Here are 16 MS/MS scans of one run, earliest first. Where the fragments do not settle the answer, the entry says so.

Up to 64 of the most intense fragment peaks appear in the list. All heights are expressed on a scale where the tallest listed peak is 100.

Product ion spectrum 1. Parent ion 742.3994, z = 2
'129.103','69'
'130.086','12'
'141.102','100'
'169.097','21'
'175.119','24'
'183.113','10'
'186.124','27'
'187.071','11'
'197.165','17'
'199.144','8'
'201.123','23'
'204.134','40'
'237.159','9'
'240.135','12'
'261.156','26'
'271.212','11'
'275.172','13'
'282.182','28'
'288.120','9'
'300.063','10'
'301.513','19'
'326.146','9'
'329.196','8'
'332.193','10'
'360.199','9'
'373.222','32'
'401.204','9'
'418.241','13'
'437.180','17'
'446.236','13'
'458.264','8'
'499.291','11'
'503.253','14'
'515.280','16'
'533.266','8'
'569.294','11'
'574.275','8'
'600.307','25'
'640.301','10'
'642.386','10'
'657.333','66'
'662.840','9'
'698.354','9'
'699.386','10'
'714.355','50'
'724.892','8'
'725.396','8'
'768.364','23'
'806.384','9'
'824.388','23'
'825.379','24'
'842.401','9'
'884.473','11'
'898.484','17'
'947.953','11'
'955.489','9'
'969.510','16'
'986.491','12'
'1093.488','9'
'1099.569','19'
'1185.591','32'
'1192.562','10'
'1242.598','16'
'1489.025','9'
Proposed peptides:
1) (cam)-KLTDALQGPGGNAGK (likely)
2) K(cam)LTDALQGPGGNAGK (unlikely)
The doubt is over which residue is modified.
Labelled peaks (top candidate):
y1-H2O: 129.103
y8: 657.333
y2: 204.134
y13: 1185.591
b2-NH3: 282.182
b1: 186.124
y7: 600.307
y9-NH3: 768.364
y10: 898.484
y11: 969.510
b4: 515.280
y6: 503.253
y3: 275.172
y5: 446.236
y1-NH3: 130.086
b8: 884.473
b5-NH3: 569.294
a2: 271.212
y8-NH3: 640.301
internal-TDA: 288.120
internal-PGGN: 326.146
internal-LTDA: 401.204

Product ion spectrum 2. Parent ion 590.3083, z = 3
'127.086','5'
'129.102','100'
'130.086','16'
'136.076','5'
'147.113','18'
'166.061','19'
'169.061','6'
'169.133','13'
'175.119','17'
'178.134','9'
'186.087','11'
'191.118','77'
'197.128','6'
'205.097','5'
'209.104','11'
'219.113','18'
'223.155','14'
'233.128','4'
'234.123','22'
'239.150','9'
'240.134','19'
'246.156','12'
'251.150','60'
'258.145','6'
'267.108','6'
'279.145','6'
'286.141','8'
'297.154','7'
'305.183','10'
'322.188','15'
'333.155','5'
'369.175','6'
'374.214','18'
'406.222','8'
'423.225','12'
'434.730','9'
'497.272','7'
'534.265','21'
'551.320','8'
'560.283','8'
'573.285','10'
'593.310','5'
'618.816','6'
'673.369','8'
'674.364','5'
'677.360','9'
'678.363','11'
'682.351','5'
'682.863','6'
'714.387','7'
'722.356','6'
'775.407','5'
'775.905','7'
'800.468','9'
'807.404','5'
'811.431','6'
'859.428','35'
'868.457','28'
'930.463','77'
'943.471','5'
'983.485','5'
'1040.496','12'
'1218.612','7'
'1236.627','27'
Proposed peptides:
1) AHIDVGFWGGAIPSN(deam)VK (possible)
Labelled peaks:
y1-H2O: 129.102
y1: 147.113
b4++: 219.113
y1-NH3: 130.086
b3: 322.188
b10: 1040.496
b2: 209.104
b6++: 297.154
b7-H2O: 722.356
b9: 983.485
b6: 593.310

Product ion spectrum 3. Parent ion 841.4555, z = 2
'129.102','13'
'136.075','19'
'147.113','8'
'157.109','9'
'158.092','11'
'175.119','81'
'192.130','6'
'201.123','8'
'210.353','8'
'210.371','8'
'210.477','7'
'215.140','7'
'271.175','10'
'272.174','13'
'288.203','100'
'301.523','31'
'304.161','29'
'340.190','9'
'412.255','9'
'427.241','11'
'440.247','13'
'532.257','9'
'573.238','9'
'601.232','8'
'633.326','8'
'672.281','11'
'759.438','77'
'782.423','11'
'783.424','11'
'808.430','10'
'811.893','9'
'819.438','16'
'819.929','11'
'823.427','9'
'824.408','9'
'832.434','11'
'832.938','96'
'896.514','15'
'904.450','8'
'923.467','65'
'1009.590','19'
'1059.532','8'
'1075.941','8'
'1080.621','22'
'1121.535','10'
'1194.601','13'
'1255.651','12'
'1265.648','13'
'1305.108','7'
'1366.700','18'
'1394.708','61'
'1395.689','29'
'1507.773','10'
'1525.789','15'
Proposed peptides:
1) RAGAAPVGQDTGLAEIR (confident)
PTMs: none; Error: +3.4 ppm; Matched intensity: 61%; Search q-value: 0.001
Labelled peaks:
y2: 288.203
precursor-NH3++: 832.938
y1: 175.119
y7: 759.438
b10: 923.467
b15: 1394.708
a15: 1366.700
y16: 1525.789
b14: 1265.648
b13: 1194.601
y12: 1255.651
y1-NH3: 158.092
precursor-H2O++: 832.434
b5: 427.241
y2-NH3: 271.175
b9: 808.430
b16: 1507.773
b12-H2O++: 532.257
y1-H2O: 157.109
y10: 1059.532
b14++: 633.326

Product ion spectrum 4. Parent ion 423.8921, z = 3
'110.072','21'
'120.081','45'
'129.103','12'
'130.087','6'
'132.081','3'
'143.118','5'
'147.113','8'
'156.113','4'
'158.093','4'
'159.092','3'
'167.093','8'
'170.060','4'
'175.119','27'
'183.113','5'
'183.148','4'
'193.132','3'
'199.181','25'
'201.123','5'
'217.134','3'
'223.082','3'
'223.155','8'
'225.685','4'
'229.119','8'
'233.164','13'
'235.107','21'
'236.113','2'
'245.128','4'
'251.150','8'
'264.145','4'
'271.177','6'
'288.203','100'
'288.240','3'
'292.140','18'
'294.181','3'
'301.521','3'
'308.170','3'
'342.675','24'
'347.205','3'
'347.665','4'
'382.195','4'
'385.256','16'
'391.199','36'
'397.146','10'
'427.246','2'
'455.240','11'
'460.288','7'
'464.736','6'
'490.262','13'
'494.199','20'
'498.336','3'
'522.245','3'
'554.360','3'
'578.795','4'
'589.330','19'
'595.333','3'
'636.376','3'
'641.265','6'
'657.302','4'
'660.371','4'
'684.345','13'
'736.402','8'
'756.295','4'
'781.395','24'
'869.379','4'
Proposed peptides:
1) ILDFPH(cam)SDLR (likely)
Labelled peaks:
y2: 288.203
imm F: 120.081
y6++: 391.199
y1: 175.119
a2: 199.181
y5++: 342.675
y6: 781.395
imm H: 110.072
internal-PH(cam)SD: 494.199
internal-PH(cam): 292.140
y4: 490.262
y5: 684.345
internal-H(cam)SD: 397.146
internal-LD: 229.119
y7++: 464.736
y2-NH3: 271.177
internal-LD-CO: 201.123
internal-FP: 245.128
internal-PH(cam)-CO: 264.145
y6-H2O++: 382.195
y1-NH3: 158.093
y9++: 578.795
y8++: 522.245
internal-FP-CO: 217.134

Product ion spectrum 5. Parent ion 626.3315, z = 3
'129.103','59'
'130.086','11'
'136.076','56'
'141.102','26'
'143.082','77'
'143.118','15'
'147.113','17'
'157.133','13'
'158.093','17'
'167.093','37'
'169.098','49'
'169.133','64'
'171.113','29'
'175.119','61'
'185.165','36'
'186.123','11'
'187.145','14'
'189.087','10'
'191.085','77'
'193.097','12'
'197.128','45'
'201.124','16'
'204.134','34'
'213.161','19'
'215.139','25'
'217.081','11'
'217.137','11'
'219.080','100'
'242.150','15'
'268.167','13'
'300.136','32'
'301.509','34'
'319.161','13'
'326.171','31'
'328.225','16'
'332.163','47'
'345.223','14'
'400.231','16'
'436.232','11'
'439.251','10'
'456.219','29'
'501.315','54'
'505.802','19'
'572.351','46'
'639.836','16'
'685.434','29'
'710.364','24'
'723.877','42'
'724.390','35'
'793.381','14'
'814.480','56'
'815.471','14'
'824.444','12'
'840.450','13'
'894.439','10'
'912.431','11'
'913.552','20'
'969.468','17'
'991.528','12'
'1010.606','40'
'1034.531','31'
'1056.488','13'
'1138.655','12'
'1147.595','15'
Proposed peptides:
1) SMIVPAMLGHTIAVHN(deam)GK (confident)
PTMs: deamidation on N16; Error: +1.5 ppm; Matched intensity: 30%; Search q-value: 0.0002
Labelled peaks:
b2: 219.080
a2: 191.085
y1-H2O: 129.103
b3: 332.163
y14++: 723.877
y2: 204.134
internal-PAM: 300.136
y10: 1034.531
y4: 456.219
y1: 147.113
y12++: 639.836
y8: 840.450
internal-VPA: 268.167
y3: 319.161
y1-NH3: 130.086
y2-H2O: 186.123

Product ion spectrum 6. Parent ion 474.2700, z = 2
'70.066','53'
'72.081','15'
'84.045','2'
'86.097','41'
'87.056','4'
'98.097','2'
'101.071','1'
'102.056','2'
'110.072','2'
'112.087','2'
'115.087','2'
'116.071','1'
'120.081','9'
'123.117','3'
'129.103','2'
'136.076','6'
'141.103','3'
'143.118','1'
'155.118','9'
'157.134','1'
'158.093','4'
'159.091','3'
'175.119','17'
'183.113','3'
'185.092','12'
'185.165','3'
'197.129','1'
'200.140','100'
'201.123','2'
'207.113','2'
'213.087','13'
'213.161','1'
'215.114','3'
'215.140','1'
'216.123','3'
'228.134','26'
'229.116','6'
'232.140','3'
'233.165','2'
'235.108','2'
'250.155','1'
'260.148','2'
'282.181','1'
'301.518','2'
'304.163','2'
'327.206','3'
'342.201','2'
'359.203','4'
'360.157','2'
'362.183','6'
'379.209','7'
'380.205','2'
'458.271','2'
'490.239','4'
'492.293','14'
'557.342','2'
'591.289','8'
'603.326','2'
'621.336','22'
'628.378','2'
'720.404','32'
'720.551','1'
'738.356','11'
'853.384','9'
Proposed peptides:
1) (cam)-GLVEIFGR (likely)
Labelled peaks:
a2: 200.140
imm L/I: 86.097
y6: 720.404
b2: 228.134
y5: 621.336
y1: 175.119
imm V: 72.081
y4: 492.293
imm F: 120.081
y3: 379.209
internal-VE: 229.116
y3-NH3: 362.183
a1: 87.056
y1-NH3: 158.093
internal-LV-CO: 185.165
y2: 232.140
b3: 327.206
y2-NH3: 215.114
imm R-NH3: 112.087
internal-VE-CO: 201.123
y5-H2O: 603.326
internal-LVE: 342.201
imm E: 102.056
imm E-H2O: 84.045
internal-LV: 213.161

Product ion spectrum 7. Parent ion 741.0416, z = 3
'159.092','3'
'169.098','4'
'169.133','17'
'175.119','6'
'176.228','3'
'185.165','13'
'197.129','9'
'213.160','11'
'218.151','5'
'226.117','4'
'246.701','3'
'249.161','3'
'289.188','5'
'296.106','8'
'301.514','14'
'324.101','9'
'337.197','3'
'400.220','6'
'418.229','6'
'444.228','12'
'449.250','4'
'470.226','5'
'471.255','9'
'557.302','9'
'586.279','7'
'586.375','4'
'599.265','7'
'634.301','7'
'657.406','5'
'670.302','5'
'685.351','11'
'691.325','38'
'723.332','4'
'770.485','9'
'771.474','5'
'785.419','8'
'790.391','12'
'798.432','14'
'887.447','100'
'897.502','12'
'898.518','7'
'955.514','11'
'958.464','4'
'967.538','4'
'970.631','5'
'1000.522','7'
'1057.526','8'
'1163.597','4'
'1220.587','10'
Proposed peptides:
1) DKQVDVLVC(cam)YLPVGSEEAAK picked at isotope +1 (probable)
PTMs: carbamidomethylation on C9; Matched intensity: 75%; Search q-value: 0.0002
Labelled peaks:
y9: 887.447
y7: 691.325
internal-PV-CO: 169.133
b7: 798.432
internal-VL-CO: 185.165
b8: 897.502
y8: 790.391
y9++: 444.228
b6: 685.351
internal-VL: 213.160
b10: 1220.587
b4: 471.255
internal-PV: 197.129
internal-C(cam)Y: 324.101
internal-C(cam)Y-CO: 296.106
b9: 1057.526
b5: 586.279
y10: 1000.522
internal-PVGSEE: 599.265
y6: 634.301
y4: 418.229
y4-H2O: 400.220
internal-PVGSE: 470.226
y3: 289.188
y2: 218.151
y11: 1163.597
b8++: 449.250
b2-H2O: 226.117

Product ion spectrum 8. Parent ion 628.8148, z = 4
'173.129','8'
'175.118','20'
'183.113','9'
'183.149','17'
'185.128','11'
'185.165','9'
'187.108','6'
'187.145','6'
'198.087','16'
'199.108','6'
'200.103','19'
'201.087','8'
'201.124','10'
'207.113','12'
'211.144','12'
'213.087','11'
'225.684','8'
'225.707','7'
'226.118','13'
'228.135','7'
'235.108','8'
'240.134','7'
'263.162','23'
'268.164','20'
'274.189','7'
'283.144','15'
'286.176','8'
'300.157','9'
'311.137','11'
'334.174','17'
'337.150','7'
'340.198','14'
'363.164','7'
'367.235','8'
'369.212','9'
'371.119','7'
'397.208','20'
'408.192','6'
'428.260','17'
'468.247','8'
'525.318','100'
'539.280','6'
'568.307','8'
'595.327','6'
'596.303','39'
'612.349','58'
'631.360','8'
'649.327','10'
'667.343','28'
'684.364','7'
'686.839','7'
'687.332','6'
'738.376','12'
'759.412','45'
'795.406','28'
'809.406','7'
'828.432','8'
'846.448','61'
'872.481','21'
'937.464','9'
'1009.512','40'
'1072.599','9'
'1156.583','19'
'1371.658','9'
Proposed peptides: no peptide assigned

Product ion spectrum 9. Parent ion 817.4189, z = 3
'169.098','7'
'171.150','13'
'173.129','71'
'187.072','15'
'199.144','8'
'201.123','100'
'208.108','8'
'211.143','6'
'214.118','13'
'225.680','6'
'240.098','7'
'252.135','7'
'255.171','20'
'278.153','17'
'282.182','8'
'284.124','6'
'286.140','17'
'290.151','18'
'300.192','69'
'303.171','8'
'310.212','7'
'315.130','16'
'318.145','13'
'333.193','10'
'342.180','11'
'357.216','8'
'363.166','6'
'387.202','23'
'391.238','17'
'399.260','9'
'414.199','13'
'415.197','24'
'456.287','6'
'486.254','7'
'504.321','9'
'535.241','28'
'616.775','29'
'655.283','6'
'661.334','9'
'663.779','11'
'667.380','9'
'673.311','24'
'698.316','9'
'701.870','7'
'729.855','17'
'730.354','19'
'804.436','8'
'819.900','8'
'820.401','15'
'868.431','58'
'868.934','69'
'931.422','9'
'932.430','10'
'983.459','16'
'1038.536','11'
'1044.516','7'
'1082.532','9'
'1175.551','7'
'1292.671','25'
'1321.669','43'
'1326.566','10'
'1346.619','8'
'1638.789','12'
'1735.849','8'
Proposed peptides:
1) SLVVGEQPPGYPADAYHYILMK picked at isotope +2 (confident)
PTMs: none; Matched intensity: 64%; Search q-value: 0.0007
Labelled peaks:
b2: 201.123
a2: 173.129
b3: 300.192
y15++ isotope: 868.934
y15++: 868.431
y11: 1321.669
internal-PPGY: 415.197
y2: 278.153
y3: 391.238
internal-VGE: 286.140
internal-GEQ: 315.130
y14++ isotope: 820.401
internal-GE: 187.072
internal-VGEQ: 414.199
internal-PGY: 318.145
internal-VV-CO: 171.150
y14: 1638.789
y8: 1038.536
y4: 504.321
y5: 667.380
b4: 399.260
y11++: 661.334
b3-H2O: 282.182
y15: 1735.849
internal-VV: 199.144
y14++: 819.900
y6: 804.436
internal-PA: 169.098
internal-PPG: 252.135
internal-PAD: 284.124
b5: 456.287
internal-PADAYH: 655.283

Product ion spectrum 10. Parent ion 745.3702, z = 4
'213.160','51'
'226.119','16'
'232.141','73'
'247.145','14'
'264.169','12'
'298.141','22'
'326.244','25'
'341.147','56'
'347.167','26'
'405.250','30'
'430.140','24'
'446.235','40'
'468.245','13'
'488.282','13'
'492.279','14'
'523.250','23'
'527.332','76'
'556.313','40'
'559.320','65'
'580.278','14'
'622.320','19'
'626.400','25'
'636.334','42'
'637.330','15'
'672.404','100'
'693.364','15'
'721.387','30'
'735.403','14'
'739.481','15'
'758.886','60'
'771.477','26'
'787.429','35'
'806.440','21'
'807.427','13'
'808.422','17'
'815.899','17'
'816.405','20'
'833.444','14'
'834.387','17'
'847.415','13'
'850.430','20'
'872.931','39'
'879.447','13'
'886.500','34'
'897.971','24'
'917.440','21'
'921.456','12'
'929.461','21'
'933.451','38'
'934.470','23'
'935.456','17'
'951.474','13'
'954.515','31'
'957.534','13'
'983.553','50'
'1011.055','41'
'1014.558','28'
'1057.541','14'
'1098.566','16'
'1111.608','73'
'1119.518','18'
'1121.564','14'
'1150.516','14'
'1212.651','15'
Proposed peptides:
1) KLYPGC(cam)DVWLNNPLRPLEAC(cam)GTSGMK picked at isotope +2 (probable)
PTMs: carbamidomethylation on C6 and carbamidomethylation on C20; Matched intensity: 22%; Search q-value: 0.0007
Labelled peaks:
b5: 559.320
y14++: 758.886
y16++: 872.931
b8: 933.451
b3: 405.250
internal-PGC(cam)D: 430.140
y5: 523.250
y17++: 929.461
y15++ isotope: 816.405
b9: 1119.518
y15++: 815.899
b7: 834.387
y11: 1150.516
y6: 580.278

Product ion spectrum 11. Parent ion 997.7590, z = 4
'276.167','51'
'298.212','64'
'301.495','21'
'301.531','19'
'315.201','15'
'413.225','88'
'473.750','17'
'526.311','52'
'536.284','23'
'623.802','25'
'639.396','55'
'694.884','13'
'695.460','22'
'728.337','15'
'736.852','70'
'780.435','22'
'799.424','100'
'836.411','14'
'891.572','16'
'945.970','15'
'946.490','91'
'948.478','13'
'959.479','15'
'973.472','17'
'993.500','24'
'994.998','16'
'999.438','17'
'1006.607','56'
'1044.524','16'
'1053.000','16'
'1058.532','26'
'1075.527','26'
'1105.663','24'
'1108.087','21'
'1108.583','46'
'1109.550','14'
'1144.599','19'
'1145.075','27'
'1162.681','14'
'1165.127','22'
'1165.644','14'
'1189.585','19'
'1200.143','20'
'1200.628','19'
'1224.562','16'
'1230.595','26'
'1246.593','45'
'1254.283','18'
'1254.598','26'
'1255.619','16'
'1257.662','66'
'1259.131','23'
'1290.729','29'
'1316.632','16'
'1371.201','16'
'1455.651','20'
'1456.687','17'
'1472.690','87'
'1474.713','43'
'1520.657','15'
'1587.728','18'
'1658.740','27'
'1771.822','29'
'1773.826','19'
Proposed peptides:
1) LLALGARPVDVGQTGTENWHVLADPEGNEFC(cam)LLHTR picked at isotope +2 (confident)
PTMs: carbamidomethylation on C31; Matched intensity: 66%; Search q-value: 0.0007
Labelled peaks:
y6: 799.424
y7: 946.490
y3: 413.225
y12: 1472.690
y12++: 736.852
b24++: 1257.662
b3: 298.212
b10: 1006.607
y5: 639.396
y4: 526.311
y2: 276.167
b21++ isotope: 1108.583
y10: 1246.593
y15: 1771.822
b13: 1290.729
y14: 1658.740
b20++: 1058.532
y8: 1075.527
y10++: 623.802
b11: 1105.663
b7: 695.460
b21++: 1108.087
y12-NH3: 1455.651
b23++: 1200.143
y9: 1189.585
y13: 1587.728
y7++: 473.750
b9: 891.572
y12-NH3++: 728.337
b12: 1162.681

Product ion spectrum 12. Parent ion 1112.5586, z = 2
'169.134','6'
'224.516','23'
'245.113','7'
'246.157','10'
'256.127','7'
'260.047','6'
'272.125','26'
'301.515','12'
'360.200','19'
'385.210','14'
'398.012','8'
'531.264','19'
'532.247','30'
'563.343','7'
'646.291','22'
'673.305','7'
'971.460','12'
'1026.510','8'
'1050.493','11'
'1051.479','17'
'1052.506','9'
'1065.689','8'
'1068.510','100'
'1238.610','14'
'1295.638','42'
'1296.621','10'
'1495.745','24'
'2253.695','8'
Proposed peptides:
1) GVDIVNMSIGGLPPLN(deam)DGNNAR (probable)
2) GVDIVNMSIGGLPPLNDGN(deam)NAR (unlikely)
The doubt is over which residue is modified.
PTMs: deamidation on N16; Error: +3.3 ppm; Matched intensity: 68%; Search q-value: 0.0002
Labelled peaks (top candidate):
y10: 1068.510
y13: 1295.638
b3: 272.125
y15: 1495.745
y6: 646.291
y5: 531.264
y3: 360.200
y10-NH3: 1051.479
b4: 385.210
y12: 1238.610
y9: 971.460
y10-H2O: 1050.493
y2: 246.157

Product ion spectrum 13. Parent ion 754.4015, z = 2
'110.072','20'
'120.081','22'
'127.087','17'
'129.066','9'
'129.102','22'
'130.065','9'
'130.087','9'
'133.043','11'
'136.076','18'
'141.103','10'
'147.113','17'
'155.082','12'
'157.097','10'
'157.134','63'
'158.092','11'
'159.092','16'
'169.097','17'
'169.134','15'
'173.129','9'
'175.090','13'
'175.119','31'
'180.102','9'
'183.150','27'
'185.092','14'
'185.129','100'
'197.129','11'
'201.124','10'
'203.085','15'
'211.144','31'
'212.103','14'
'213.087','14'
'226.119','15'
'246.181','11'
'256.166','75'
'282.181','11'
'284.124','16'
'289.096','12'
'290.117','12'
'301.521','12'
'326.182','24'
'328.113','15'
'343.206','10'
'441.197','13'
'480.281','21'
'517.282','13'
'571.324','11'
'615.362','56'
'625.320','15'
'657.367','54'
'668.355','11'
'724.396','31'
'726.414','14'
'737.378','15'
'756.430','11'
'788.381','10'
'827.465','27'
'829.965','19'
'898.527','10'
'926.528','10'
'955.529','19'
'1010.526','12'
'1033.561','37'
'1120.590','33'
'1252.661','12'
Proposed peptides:
1) ALAMSPDDLIAYVK picked at isotope +1 (confident)
PTMs: none; Matched intensity: 37%; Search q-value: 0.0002
Labelled peaks:
b2: 185.129
b3: 256.166
a2: 157.134
y9: 1033.561
y10: 1120.590
y1-H2O: 129.102
y4: 480.281
imm Y: 136.076
y1: 147.113
internal-PDD: 328.113
internal-PDDLIA: 625.320
internal-PDDL: 441.197
y9++: 517.282
internal-AMS: 290.117
y2: 246.181
y1-NH3: 130.087

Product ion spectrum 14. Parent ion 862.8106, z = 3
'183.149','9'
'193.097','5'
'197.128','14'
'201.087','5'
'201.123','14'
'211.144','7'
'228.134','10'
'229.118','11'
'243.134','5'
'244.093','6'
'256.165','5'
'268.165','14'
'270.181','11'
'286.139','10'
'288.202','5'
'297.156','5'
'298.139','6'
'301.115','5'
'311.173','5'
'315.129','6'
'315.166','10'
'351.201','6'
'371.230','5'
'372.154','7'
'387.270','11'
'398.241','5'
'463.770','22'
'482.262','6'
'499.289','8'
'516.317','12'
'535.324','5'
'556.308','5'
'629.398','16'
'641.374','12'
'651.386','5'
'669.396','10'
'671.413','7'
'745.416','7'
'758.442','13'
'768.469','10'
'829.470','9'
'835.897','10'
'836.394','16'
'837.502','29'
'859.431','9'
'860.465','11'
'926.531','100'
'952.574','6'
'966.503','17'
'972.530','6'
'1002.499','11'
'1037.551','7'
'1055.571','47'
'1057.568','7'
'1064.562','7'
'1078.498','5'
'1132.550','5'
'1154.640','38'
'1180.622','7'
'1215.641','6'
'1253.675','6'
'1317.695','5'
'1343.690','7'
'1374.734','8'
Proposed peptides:
1) AVVQTGIVIAGADGYVEPAELEIIR picked at isotope +3 (probable)
PTMs: none; Matched intensity: 10%; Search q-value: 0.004
Labelled peaks:
b3: 270.181
b8: 768.469
b7: 669.396
b5: 499.289
b10: 952.574
b5-NH3: 482.262
b6: 556.308
b4: 398.241
y2: 288.202
b7-H2O: 651.386

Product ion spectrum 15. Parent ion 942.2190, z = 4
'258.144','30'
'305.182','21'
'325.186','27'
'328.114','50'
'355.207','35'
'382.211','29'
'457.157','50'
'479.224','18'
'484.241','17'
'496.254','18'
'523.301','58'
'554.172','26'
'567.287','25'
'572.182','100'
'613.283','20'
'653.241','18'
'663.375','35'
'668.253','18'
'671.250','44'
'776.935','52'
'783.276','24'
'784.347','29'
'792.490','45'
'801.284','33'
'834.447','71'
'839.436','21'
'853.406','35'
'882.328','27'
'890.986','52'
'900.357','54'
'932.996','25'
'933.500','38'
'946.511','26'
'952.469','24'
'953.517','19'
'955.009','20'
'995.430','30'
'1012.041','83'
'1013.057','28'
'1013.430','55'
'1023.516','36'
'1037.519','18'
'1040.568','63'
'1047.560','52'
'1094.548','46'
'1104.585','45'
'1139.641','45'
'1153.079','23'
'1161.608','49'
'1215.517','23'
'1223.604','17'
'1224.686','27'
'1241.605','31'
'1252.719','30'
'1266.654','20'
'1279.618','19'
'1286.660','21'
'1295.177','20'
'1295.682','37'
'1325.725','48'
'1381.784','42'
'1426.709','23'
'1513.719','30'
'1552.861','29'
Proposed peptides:
1) TGAPDDEDVLYGPLNNANQLDQVTGFIDRLPAHAK picked at isotope +1 (probable)
PTMs: none; Matched intensity: 64%; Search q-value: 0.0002
Labelled peaks:
internal-PDDED: 572.182
y18++: 1012.041
y15++: 834.447
y5: 523.301
b10: 1013.430
b9: 900.357
y14++: 776.935
y16++: 890.986
y19++: 1047.560
internal-PDD: 328.114
internal-PDDE: 457.157
y21++: 1161.608
y12: 1325.725
y20++: 1104.585
y7: 792.490
internal-PDDEDV: 671.250
y24++ isotope: 1295.682
y12++: 663.375
y3: 355.207
b8: 801.284
b10-H2O: 995.430
internal-VTG: 258.144
y14: 1552.861
internal-GPLN: 382.211
internal-PLN: 325.186
y11: 1224.686
y17-NH3++: 946.511
b8-H2O: 783.276
b12-H2O: 1215.517
y21-NH3++: 1153.079
y24-NH3++: 1286.660
y24++: 1295.177
y17++: 955.009
y23++: 1266.654
b7-H2O: 668.253

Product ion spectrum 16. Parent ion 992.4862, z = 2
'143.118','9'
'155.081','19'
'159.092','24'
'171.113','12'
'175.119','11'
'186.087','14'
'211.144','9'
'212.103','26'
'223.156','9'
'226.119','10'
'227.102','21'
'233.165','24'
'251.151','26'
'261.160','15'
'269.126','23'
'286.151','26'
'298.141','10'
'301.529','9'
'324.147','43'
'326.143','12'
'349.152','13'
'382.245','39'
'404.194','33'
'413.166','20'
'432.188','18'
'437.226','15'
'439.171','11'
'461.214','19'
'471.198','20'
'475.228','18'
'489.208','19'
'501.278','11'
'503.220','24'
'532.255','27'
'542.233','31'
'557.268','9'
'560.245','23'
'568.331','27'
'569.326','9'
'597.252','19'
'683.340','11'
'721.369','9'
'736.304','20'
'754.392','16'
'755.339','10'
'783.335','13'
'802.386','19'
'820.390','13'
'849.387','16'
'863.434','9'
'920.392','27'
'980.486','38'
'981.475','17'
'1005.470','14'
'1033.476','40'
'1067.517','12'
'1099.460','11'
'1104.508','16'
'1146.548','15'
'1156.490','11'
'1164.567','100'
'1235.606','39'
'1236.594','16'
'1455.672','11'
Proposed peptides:
1) FLGPGGGYAPSPEADWHLL (confident)
PTMs: none; Error: +2.6 ppm; Matched intensity: 43%; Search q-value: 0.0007
Labelled peaks:
y10: 1164.567
y3: 382.245
y11: 1235.606
y8: 980.486
y4: 568.331
internal-GPG: 212.103
imm W: 159.092
a2: 233.165
internal-GPGG: 269.126
internal-PEADWH: 736.304
internal-PEAD: 413.166
internal-PSPEAD: 597.252
b9-H2O: 802.386
internal-PGGGY: 432.188
y6: 754.392
y10-H2O: 1146.548
b2: 261.160
internal-GGYA: 349.152
b9: 820.390
y9: 1067.517
internal-DWH: 439.171
internal-PEA: 298.141

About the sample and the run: This one is from Streptomyces peucetius subsp. caesius. The peptides result from digestion with trypsin. The peptide ions were fragmented by HCD; the mass spectrometer was Q Exactive HF.